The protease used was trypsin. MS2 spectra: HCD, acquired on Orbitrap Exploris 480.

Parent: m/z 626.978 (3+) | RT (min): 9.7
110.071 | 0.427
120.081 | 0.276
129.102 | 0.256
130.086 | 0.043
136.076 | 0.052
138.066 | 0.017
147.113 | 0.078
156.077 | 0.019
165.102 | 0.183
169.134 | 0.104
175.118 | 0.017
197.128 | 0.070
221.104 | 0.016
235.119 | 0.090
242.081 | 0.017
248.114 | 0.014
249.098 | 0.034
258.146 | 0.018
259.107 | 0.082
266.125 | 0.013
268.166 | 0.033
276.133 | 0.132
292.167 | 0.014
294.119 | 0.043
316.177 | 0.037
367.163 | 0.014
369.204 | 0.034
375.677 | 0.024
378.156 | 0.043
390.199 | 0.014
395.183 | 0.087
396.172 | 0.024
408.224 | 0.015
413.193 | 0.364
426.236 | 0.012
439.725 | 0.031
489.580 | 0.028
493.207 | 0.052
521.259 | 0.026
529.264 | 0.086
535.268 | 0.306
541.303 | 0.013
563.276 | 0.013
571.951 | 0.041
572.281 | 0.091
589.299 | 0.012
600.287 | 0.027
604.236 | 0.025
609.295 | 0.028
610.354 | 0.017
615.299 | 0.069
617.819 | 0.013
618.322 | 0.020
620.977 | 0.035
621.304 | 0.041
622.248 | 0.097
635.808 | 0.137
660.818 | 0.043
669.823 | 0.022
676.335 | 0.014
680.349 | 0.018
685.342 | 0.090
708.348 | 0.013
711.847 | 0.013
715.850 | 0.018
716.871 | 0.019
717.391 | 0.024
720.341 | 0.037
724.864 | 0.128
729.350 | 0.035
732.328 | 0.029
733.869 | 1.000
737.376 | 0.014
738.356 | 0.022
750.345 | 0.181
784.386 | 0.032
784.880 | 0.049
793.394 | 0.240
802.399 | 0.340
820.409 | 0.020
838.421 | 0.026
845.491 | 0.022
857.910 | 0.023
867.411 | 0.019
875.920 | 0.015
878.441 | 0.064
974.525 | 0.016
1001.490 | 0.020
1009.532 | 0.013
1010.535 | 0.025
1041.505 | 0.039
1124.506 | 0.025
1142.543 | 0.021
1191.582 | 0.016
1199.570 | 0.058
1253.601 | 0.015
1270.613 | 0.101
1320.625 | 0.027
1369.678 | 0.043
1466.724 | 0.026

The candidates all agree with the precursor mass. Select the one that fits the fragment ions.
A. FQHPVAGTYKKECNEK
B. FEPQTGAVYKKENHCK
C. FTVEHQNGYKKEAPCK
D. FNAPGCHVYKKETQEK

Choice A, FQHPVAGTYKKECNEK. Matched b and y ions by option: 26 for A, 1 for B, 1 for C and 3 for D.

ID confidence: 99%
Peak identities:
110.071 → immonium H
120.081 → immonium F
129.102 → y1-18
130.086 → y1-17
136.076 → immonium Y
147.113 → y1
169.134 → internal PV-28
197.128 → internal PV
235.119 → internal HP
258.146 → y2-18
259.107 → b2-17
266.125 → internal QH
268.166 → internal PVA
276.133 → b2
292.167 → internal YK
367.163 → y6-17^2+
375.677 → y6^2+
390.199 → y3
395.183 → b3-18
396.172 → b3-17
413.193 → b3
426.236 → internal PVAGT
439.725 → y7^2+
489.580 → y13^3+
493.207 → y4
521.259 → y8^2+
535.268 → y14^3+
589.299 → internal PVAGTY
600.287 → y10^2+
604.236 → y5-18
620.977 → precursor-18^3+
621.304 → precursor-17^3+
622.248 → y5
635.808 → y11^2+
676.335 → y12-18^2+
680.349 → b6
685.342 → y12^2+
720.341 → b7-17
724.864 → y13-18^2+
732.328 → y6-18
733.869 → y13^2+
737.376 → b7
750.345 → y6
802.399 → b14^2+
820.409 → b8-18
838.421 → b8
857.910 → b15-18^2+
878.441 → y7
1001.490 → b9
1041.505 → y8
1142.543 → y9
1199.570 → y10
1270.613 → y11
1369.678 → y12
1466.724 → y13